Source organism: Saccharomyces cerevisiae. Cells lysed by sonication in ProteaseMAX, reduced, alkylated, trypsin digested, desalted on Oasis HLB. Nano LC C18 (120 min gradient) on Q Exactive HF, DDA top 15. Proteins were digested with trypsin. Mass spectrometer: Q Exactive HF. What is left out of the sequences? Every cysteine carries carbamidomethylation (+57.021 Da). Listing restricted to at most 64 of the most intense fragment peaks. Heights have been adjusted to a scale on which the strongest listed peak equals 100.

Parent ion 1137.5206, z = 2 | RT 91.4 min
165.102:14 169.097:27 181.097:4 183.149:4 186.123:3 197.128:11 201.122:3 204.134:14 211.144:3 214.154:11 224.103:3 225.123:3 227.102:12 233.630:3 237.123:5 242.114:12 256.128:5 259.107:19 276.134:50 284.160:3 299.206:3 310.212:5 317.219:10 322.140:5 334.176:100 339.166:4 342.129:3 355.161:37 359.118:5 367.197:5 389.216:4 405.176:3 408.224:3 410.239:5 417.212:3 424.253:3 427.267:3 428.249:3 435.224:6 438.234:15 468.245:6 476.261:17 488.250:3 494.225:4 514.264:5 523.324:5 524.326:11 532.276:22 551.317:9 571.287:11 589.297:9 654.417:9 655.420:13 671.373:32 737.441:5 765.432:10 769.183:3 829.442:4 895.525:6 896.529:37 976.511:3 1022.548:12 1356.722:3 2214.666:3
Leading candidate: FQIQDDYLDCFGTPEQIGK (high, 90%)
Modifications: only the fixed ones; Formula: C101H148N24O34S; Calculated monoisotopic mass: 2273.0310 Da; Precursor mass error: -1.9 ppm; Matched intensity: 30%; Cleavages seen: 7 of 18; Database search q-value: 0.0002; Protein: Farnesyl pyrophosphate synthase (ERG20, P08524); Neutral mass: 2273.027 Da
Fragment ions:
| m/z | ion |
|---|---|
| 276.134 | b2+ |
| 355.161 | internal PEQ |
| 671.373 | y6+ |
| 259.107 | b2-NH3+ |
| 204.134 | y2+ |
| 317.219 | y3+ |
| 468.245 | internal PEQI |
| 359.118 | internal QDD |
| 256.128 | internal GTP |
| 389.216 | b3+ |
| 829.442 | y8+ |
| 428.249 | y4-NH3+ |
| 186.123 | y2-H2O+ |
| 976.511 | y9+ |
| 299.206 | y3-H2O+ |
| 427.267 | y4-H2O+ |